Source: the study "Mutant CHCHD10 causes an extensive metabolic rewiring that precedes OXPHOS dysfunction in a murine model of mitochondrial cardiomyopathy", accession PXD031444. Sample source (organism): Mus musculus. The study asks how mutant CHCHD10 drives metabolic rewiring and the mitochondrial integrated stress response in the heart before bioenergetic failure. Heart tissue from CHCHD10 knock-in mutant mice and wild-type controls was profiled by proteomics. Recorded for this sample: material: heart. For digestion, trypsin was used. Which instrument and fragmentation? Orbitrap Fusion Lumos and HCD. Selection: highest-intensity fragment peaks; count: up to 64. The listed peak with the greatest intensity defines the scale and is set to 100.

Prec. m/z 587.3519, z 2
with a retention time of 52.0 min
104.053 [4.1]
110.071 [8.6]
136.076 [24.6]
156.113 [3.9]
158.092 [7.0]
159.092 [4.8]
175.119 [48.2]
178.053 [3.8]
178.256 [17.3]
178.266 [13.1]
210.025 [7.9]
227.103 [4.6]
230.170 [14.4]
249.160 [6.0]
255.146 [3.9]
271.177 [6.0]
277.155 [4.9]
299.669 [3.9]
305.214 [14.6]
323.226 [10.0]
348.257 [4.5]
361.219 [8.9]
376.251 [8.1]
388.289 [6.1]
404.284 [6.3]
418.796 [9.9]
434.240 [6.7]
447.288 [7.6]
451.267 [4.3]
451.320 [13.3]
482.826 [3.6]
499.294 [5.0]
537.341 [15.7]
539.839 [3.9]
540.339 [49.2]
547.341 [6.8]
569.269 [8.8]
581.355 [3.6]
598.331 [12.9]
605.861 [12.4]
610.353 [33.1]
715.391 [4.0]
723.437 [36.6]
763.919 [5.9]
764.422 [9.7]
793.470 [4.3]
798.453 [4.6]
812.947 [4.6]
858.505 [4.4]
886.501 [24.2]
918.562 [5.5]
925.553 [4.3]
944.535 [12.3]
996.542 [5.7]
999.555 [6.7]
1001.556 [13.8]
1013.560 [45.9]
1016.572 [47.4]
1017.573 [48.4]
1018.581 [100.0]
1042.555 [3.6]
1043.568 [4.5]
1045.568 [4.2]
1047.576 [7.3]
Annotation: 175.119 y1 | 451.267 y3 | 798.453 y6 | 376.251 b1 | 447.288 b2 | 610.353 b3 | 723.437 b4 | 886.501 b5 | 158.092 y1-NH3 | 271.177 y2-NH3 | 434.240 y3-NH3 | 348.257 a1 | 858.505 a5 | 136.076 imm Y | 305.214 cleaved tag
Putative peptide: (tmtpro)-AAYIYIR
P(correct): 0.99
Not ruled out: -
Modifications: a TMTpro tag on the N-terminus; Calculated monoisotopic mass: 1172.6878 Da; Precursor error: +1.2 ppm; Intensity explained: 28%; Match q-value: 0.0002; Protein match: NADH dehydrogenase [ubiquinone] flavoprotein 1, mitochondrial (Ndufv1, Q91YT0); Location: 153-159; Stretches of unproven order: none